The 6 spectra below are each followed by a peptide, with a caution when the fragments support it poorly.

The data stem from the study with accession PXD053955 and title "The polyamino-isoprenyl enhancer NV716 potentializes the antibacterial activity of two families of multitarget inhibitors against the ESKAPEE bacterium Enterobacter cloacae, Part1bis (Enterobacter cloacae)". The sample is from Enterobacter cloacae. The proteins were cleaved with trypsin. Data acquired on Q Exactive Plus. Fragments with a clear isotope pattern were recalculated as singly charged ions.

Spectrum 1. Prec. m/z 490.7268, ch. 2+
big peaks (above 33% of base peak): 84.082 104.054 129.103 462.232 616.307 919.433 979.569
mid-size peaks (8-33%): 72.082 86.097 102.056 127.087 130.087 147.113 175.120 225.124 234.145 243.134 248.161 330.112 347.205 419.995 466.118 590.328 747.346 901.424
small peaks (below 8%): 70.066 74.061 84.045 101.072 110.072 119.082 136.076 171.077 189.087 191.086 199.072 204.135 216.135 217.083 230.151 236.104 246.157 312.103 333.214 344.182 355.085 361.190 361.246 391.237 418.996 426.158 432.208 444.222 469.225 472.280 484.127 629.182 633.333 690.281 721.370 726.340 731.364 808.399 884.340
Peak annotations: no ion series assigned
Plausible peptides: no reliable match

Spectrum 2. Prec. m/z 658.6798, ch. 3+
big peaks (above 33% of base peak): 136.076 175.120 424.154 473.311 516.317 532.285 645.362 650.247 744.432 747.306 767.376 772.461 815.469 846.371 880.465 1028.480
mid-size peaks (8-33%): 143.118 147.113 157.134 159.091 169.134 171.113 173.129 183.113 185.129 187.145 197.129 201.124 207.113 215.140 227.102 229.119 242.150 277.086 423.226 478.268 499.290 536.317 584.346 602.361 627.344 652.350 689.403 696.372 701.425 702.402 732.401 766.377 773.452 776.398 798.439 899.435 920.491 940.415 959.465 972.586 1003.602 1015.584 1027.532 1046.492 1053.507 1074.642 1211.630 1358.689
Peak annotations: {"y4": 516.317, "b7": 846.371, "b5": 650.247, "b9-H2O": 1028.480, "y7": 815.469, "y6": 744.432, "b3": 424.154, "b6": 747.306, "y5": 645.362, "internal IS": 201.124, "y7-NH3": 798.439, "b9": 1046.492, "y9": 1015.584, "internal IS-CO": 173.129, "internal PV": 197.129, "internal AV-CO": 143.118, "y5-H2O": 627.344, "y4-NH3": 499.290, "internal PEPV": 423.226, "y1": 147.113, "b8": 959.465, "internal IA-CO": 157.134, "internal VE": 229.119, "internal PV-CO": 169.134, "internal AV": 171.113, "internal IS-H2O": 183.113, "internal IA": 185.129, "internal PE": 227.102, "b2": 277.086}
Plausible peptides:
1. M[Oxidation]EFPEPVISIAVEPK[Carbamyl]TK - 90%
Elemental formula: C89H144N20O28S
Mass error: -0.2 ppm
Order taken from the database: M1-E2, P4-E5, P14-T16

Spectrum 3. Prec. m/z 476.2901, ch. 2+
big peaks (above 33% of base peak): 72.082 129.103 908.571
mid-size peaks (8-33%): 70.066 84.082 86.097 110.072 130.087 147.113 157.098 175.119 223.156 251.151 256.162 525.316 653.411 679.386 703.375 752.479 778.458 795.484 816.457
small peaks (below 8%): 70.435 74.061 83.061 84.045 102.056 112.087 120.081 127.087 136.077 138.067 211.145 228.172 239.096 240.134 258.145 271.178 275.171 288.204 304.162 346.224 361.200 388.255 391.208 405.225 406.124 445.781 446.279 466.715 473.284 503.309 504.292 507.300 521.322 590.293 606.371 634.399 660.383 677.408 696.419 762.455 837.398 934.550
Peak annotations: {"a2": 129.103, "immonium V": 72.082, "immonium H": 110.072, "b2": 157.098, "y6-NH3": 778.458, "internal HL-CO": 223.156, "y4": 525.316, "y1": 147.113, "immonium K-NH3": 84.082, "y6": 795.484, "internal HL": 251.151, "immonium L/I": 86.097, "y1-NH3": 130.087, "b3": 256.162, "y5-NH3": 679.386, "y2-NH3": 258.145, "y2": 275.171, "y3": 388.255, "y5": 696.419, "internal VK[Carbamyl]HL": 521.322, "a3": 228.172, "immonium Q-NH3": 84.045, "b6": 677.408, "y4-H2O": 507.300, "b6-NH3": 660.383, "internal VK[Carbamyl]": 271.178}
Plausible peptides:
1. GVVK[Carbamyl]HLQK - 90%
Elemental formula: C42H74N14O11
Mass error: -0.5 ppm
Protein's organism: Enterobacter cloacae
Order taken from the database: G1-V2

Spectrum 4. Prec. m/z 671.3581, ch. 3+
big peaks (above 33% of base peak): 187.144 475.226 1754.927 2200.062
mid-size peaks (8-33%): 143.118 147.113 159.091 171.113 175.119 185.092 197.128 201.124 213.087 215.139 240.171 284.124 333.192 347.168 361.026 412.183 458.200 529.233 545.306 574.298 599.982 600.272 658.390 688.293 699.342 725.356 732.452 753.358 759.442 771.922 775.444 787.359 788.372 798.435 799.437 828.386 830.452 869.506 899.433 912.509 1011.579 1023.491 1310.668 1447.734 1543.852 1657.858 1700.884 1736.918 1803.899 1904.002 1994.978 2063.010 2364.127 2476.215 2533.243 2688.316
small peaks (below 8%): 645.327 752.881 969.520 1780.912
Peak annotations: {"a2": 187.144, "b2": 215.139, "y7": 912.509, "y2": 333.192, "y6": 775.444, "b2-H2O": 197.128, "y14": 1700.884, "y15+++": 599.982, "immonium W": 159.091, "y1": 147.113, "y8": 1011.579, "y15-NH3": 1780.912}
Plausible peptides:
1. TLPDAQFEVVHSLAK[Carbamyl]WK - 40%

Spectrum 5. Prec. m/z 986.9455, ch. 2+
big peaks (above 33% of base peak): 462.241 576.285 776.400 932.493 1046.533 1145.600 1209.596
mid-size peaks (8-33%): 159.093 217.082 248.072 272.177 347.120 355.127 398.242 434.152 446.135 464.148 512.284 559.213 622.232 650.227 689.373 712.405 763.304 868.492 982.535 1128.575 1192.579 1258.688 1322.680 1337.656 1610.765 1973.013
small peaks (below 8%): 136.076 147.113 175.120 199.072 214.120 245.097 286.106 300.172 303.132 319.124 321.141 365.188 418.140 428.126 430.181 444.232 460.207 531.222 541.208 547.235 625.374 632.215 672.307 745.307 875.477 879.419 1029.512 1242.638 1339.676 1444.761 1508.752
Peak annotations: {"y11": 1209.596, "y4": 462.241, "y11-CH4SO": 1145.600, "y7": 776.400, "y5": 576.285, "y10": 1046.533, "y9": 932.493, "y12": 1322.680, "y4-CH4SO": 398.242, "y10-CH4SO": 982.535, "y7-CH4SO": 712.405, "b5": 650.227, "b4-H2O": 446.135, "y9-CH4SO": 868.492, "y12-CH4SO": 1258.688, "immonium W": 159.093, "a5": 622.232, "y5-CH4SO": 512.284, "internal SC[Carbamidomethyl]W": 434.152, "y6": 689.373, "b6": 763.304, "b4": 464.148, "y11-NH3": 1192.579, "internal SC[Carbamidomethyl]": 248.072, "b2": 217.082, "internal C[Carbamidomethyl]W": 347.120, "internal WI-CO": 272.177, "b3-H2O": 286.106, "internal C[Carbamidomethyl]WI": 460.207, "internal C[Carbamidomethyl]W-CO": 319.124, "y8": 875.477, "y13-CH4SO": 1444.761, "y13": 1508.752, "b6-H2O": 745.307, "immonium Y": 136.076, "b5-H2O": 632.215, "internal WI": 300.172, "y3": 365.188, "internal SC[Carbamidomethyl]WI": 547.235, "b2-H2O": 199.072, "internal PM[Oxidation]": 245.097, "y4-H2O": 444.232, "y6-CH4SO": 625.374, "y10-NH3": 1029.512, "y1": 147.113, "internal NPM[Oxidation]A": 430.181}
Plausible peptides:
1. DTSC[Carbamidomethyl]WIYNGVSINPM[Oxidation]AK picked at isotope +1 - 90%
Elemental formula: C85H130N22O28S2
Order taken from the database: D1-T2, S3-C4, M15-A16

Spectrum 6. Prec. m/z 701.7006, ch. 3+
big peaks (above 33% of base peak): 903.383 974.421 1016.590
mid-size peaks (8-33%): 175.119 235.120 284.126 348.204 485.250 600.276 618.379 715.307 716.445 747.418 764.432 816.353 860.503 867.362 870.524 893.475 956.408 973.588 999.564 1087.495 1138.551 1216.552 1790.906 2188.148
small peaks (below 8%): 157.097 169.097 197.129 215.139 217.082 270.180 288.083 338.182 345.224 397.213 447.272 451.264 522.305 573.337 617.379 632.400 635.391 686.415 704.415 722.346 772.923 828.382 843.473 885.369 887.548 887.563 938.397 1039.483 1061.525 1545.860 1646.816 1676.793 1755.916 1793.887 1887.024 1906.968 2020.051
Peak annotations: no ion series assigned
Plausible peptides: unknown